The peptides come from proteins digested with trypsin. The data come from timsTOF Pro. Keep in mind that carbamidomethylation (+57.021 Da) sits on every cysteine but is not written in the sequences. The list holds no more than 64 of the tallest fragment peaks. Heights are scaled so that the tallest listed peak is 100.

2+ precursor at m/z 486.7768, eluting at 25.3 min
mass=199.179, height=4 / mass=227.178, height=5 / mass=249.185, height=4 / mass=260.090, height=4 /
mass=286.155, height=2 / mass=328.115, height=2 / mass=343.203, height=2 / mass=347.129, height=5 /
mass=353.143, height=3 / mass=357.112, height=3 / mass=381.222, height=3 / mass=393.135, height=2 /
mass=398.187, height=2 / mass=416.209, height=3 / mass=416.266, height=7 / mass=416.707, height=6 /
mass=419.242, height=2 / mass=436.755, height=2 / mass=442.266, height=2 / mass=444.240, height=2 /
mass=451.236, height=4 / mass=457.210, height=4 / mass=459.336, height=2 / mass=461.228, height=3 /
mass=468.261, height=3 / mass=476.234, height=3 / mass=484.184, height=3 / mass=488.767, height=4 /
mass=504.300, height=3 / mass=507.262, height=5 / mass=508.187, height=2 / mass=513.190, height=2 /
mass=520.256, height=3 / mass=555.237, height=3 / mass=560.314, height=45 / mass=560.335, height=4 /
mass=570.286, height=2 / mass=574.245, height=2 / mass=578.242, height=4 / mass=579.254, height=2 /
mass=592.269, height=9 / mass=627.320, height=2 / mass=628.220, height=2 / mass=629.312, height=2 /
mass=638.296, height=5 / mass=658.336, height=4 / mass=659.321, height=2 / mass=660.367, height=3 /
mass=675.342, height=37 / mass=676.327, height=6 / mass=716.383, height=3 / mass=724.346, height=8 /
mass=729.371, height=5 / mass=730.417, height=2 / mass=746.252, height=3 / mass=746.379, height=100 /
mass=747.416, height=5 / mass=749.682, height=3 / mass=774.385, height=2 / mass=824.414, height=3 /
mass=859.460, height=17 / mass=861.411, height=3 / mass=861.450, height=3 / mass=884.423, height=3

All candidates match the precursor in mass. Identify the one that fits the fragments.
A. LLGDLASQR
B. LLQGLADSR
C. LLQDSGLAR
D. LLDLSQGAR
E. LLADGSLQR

E = LLADGSLQR. Matched ions (b and y): 3 for A, 3 for B, 4 for C, 3 for D and 6 for E.

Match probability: 0.99
What each peak is:
- 199.179: a2+
- 227.178: b2+
- 286.155: y2-NH3+
- 416.266: y3+
- 560.314: y5+
- 675.342: y6+
- 746.379: y7+
- 859.460: y8+